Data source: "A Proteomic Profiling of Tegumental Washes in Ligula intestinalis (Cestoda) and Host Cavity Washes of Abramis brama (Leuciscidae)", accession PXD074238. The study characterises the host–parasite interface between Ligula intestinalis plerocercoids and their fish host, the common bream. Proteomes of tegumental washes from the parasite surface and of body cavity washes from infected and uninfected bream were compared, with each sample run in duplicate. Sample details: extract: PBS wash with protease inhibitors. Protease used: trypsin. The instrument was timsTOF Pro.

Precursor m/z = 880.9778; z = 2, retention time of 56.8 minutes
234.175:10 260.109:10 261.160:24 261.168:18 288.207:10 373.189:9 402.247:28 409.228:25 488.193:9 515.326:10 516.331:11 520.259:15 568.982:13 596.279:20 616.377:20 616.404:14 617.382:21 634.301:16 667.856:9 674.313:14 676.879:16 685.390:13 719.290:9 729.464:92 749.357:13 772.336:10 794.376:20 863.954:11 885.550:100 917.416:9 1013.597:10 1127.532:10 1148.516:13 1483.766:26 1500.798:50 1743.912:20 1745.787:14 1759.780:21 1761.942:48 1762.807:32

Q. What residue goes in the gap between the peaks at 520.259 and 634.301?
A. It works out to 114.042, which fits asparagine (N) (residue mass 114.043).

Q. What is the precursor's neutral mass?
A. Taking the proton mass 1.00728 off the m/z and then multiplying by 2 gives 1759.941 Da.

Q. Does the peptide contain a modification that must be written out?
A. The answer is no.

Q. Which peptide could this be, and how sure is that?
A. FLMQNNQGVLTLNIR
Certainty: 0.99
Close rivals: -

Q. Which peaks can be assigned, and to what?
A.
b2	261.160
y2	288.207
int(LMQ)	373.189
y3	402.247
int(MQNN)	488.193
y4	515.326
b4	520.259
y5	616.377
b5	634.301
y12-NH3(2+)	676.879
y12(2+)	685.390
y6	729.464
y8	885.550
y9	1013.597
y13-NH3	1483.766
y13	1500.798

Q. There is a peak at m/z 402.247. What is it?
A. The peak at m/z 402.247 is the ion y3, which here means the last 3 residues (NIR), charge 1+.

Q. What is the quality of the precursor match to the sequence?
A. The theoretical value, m/z 880.9774, yields a relative error of +0.4 ppm.

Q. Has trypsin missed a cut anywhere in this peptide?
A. Zero missed sites.